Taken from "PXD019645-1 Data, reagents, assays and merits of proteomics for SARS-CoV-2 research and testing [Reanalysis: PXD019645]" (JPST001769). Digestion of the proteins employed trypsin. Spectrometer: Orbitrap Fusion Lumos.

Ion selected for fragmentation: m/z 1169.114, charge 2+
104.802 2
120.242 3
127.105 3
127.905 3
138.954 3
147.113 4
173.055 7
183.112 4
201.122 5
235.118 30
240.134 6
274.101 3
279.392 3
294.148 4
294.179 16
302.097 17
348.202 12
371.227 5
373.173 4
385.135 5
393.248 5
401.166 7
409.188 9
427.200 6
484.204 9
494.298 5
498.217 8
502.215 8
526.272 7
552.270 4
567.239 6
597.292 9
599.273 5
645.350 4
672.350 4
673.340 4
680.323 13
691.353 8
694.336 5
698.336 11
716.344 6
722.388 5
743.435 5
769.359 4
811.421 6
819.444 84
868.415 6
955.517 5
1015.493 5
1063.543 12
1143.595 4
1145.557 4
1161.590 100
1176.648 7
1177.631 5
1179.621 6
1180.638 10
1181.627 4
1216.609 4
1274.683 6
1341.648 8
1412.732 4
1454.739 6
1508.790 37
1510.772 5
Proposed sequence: GDEVTITLPHIPGSTPPMTVFK
Probability correct: 99%
Could also be: none close
Modified residues: none; Molecular formula: C106H169N25O32S; Monoisotopic mass: 2336.2086 Da; Matched intensity: 69%; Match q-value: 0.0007; Precursor neutral mass: 2336.213 Da; Residues the ladder does not order: G1-D2, I6-T7, P9-H10, P12-T15, P17-M18
Marked peaks:
y1 147.11
y2 294.18
y3 393.25
y4 494.30
y6 722.39
y7 819.44
y11 1161.59
y12 1274.68
y14 1508.79
b2 173.06
b3 302.10
b4 401.17
b5 502.22
b7 716.34
b10 1063.54
y11-H2O 1143.60
b5-H2O 484.20
b6-H2O 597.29
b7-H2O 698.34
b8-H2O 811.42
a3 274.10
a4 373.17
int VT-H2O 183.11
int VT 201.12
int PH 235.12
int LPH 348.20
int TPPM 427.20
int PPMTV 526.27
int PPMTVF 673.34